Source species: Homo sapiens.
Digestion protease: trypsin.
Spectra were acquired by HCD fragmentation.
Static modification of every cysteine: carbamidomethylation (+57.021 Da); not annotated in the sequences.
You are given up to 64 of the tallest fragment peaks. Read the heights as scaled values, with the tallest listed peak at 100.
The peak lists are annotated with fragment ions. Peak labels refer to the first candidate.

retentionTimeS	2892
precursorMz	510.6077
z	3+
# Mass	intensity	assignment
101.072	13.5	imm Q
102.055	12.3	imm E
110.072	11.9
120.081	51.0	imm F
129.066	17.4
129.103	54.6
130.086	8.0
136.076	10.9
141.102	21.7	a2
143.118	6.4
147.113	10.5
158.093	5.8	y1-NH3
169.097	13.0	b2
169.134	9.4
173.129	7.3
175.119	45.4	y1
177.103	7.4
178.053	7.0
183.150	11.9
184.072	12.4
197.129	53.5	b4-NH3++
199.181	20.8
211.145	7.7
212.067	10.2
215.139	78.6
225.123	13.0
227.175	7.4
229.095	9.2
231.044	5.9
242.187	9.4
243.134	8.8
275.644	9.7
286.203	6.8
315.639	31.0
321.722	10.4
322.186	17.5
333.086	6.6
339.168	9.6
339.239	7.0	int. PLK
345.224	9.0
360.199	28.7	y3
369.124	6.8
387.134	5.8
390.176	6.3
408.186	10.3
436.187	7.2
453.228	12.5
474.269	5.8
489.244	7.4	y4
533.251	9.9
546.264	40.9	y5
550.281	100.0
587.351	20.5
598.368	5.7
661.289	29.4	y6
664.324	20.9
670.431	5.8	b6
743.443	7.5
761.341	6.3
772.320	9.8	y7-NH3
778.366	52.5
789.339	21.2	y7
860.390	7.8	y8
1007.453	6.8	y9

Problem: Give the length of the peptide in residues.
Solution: 14 residues long.

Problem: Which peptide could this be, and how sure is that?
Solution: {"APLKIFAQDGEGQR": "99%"}